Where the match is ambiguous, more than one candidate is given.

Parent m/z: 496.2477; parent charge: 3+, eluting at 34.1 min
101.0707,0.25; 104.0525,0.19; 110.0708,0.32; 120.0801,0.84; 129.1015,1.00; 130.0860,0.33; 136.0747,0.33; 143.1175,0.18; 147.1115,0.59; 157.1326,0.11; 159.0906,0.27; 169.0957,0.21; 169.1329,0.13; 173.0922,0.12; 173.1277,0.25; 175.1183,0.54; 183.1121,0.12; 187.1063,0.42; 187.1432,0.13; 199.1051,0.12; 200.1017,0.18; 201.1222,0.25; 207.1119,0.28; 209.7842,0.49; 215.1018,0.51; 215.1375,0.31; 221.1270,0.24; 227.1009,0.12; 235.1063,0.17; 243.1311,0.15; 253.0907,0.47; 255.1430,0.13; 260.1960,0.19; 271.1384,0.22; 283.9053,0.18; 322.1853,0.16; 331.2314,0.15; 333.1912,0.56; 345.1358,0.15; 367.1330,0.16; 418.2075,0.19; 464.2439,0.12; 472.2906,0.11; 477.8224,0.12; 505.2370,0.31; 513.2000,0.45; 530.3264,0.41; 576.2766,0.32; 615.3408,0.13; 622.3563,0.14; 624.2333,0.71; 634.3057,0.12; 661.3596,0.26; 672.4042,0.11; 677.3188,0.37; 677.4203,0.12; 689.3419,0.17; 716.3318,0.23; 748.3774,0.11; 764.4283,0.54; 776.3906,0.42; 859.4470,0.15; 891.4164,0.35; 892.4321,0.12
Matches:
1) DHNEQVSFAQAIK	99%
Mods: none | Error: +0.0 ppm | Backbone bonds with an ion: 8 of 12 | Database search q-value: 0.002 | Neutral mass: 1485.721 Da
Annotation: imm Q 101.0707; imm H 110.0708; imm F 120.0801; y1-H2O 129.1015; y1-NH3 130.0860; y1 147.1115; b2 253.0907; y2 260.1960; int(AQA) 271.1384; y3 331.2314; b3 367.1330; int(FAQA) 418.2075; y5 530.3264; b5 624.2333; y7 764.4283

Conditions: The proteins underwent trypsin digestion. The experiment used Q Exactive HF-X as its mass spectrometer.